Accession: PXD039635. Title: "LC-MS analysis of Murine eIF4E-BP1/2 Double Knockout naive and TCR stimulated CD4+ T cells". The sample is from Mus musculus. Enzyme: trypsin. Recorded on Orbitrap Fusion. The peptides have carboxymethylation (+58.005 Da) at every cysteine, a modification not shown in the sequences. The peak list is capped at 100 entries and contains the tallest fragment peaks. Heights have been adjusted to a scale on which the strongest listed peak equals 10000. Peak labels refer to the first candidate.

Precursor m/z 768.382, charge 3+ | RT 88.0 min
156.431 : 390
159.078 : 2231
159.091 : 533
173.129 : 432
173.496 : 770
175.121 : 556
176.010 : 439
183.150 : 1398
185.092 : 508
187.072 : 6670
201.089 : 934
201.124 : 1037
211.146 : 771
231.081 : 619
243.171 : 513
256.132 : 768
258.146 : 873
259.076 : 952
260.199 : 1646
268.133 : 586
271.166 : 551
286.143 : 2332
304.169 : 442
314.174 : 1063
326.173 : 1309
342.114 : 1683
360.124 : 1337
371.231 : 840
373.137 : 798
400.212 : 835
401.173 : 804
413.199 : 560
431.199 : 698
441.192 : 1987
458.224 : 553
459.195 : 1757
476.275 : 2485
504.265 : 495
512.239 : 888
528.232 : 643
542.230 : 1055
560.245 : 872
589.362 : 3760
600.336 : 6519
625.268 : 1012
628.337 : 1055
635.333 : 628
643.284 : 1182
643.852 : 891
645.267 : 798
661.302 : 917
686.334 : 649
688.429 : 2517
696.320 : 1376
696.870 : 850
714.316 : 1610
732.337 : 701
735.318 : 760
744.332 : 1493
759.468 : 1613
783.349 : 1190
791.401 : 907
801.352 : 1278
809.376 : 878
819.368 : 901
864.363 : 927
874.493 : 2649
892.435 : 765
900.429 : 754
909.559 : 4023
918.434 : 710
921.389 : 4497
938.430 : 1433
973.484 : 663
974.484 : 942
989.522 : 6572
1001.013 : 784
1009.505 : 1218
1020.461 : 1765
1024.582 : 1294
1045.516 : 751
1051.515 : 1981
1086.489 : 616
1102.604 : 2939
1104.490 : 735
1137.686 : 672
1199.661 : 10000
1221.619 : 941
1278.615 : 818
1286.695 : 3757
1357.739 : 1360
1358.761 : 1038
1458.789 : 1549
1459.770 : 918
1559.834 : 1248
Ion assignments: 260.199 (y2 +LK) | 476.275 (y4 +SE) | 589.362 (y5 +L) | 688.429 (y6 +V) | 759.468 (y7 +A) | 874.493 (y8 +D) | 989.522 (y9 +D) | 1102.604 (y10 +L) | 1199.661 (y11 +P) | 600.336 (y11²⁺) | 1286.695 (y12 +S) | 643.852 (y12²⁺) | 1357.739 (y13 +A) | 1458.789 (y14 +T) | 1559.834 (y15 +T) | 1009.505 (y19²⁺) | 187.072 (b2 +GE) | 286.143 (b3 +V) | 645.267 (b6 +PCT) | 744.332 (b7 +V) | 1104.490 (b11) | 243.171 (y2-NH3) | 371.231 (y3-H2O) | 635.333 (y12-NH3²⁺) | 1001.013 (y19-NH3²⁺) | 268.133 (b3-H2O) | 1086.489 (b11-H2O) | 159.078 (a2) | 258.146 (a3) | 173.129 (int TV-CO) | 183.150 (int PL-CO) | 185.092 (int SP) | 201.124 (int TV) | 211.146 (int PL) | 231.081 (int PC-CO) | 256.132 (int ASP) | 259.076 (int PC) | 326.173 (int EVP) | 342.114 (int PCT-H2O) | 360.124 (int PCT) | 401.173 (int DDAV) | 459.195 (int VPCT) | 512.239 (int PLDDA) | 560.245 (int PCTVT)
Best match: GEVPCTVTTASPLDDAVLSELK (prob. 99%)
Matched intensity: 61%; Backbone bonds with an ion: 16 of 21; Source protein: ATP synthase peripheral stalk subunit OSCP, mitochondrial (Atp5po, Q9DB20); Residues: 137-158; Neutral mass: 2302.124 Da; Stretches of unproven order: G1-E2, P4-T6, S19-E20, L21-K22